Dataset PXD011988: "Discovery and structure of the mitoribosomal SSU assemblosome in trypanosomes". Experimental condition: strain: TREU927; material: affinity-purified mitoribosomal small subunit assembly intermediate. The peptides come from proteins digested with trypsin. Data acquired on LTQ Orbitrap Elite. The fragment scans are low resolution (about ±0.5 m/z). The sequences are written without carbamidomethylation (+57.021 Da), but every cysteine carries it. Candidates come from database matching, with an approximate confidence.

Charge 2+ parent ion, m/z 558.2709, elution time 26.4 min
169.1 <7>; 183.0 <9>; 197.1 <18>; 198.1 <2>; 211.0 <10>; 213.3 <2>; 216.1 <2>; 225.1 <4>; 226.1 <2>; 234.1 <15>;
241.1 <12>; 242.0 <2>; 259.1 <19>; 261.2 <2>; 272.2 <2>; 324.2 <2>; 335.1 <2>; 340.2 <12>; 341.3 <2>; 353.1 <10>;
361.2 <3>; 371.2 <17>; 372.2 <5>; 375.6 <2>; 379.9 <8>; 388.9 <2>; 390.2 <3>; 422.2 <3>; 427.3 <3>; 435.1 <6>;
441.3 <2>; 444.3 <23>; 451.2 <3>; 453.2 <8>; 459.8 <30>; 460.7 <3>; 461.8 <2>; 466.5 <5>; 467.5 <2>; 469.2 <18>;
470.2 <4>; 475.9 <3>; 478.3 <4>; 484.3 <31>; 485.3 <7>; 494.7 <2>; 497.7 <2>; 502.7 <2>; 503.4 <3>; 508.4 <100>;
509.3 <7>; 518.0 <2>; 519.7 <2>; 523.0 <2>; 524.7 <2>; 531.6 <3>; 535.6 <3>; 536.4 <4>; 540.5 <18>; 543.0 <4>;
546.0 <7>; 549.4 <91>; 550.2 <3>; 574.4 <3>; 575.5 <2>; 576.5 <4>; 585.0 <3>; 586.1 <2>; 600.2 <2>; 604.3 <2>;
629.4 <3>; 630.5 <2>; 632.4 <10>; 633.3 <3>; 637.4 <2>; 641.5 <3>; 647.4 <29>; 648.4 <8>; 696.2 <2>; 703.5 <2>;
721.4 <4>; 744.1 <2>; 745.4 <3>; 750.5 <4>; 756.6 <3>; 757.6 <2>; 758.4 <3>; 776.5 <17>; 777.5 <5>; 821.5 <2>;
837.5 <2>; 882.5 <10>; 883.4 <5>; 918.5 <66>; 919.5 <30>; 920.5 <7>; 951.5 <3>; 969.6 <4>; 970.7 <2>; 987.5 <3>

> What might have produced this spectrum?
(pyro)-QVEEYLHSK
How sure: near certain, 99%
Next best: -

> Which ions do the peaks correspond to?
* 183.0 = a2+
* 211.0 = b2+
* 216.1 = y2-H2O+
* 234.1 = y2+
* 340.2 = b3+
* 353.1 = y3-H2O+
* 371.2 = y3+
* 372.2 = y3+ iso1
* 379.9 = y6-H2O++
* 444.3 = y7-H2O++
* 451.2 = b4-H2O+
* 469.2 = b4+
* 470.2 = b4+ iso1
* 484.3 = y4+
* 485.3 = y4+ iso1
* 549.4 = parent-H2O++
* 629.4 = y5-H2O+
* 632.4 = b5+
* 633.3 = b5+ iso1
* 647.4 = y5+
* 648.4 = y5+ iso1
* 745.4 = b6+
* 758.4 = y6-H2O+
* 776.5 = y6+
* 777.5 = y6+ iso1
* 882.5 = b7+
* 883.4 = b7+ iso1
* 951.5 = b8-H2O+
* 987.5 = y8-NH3+

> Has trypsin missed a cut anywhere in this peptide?
Zero missed sites.

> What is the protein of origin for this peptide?
RESC1/2 CYTH-like domain-containing protein (Tb07.22O10.680, Q57XL7), residues 89 to 97.

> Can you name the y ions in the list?
y2, y3, y4, y5 and y6.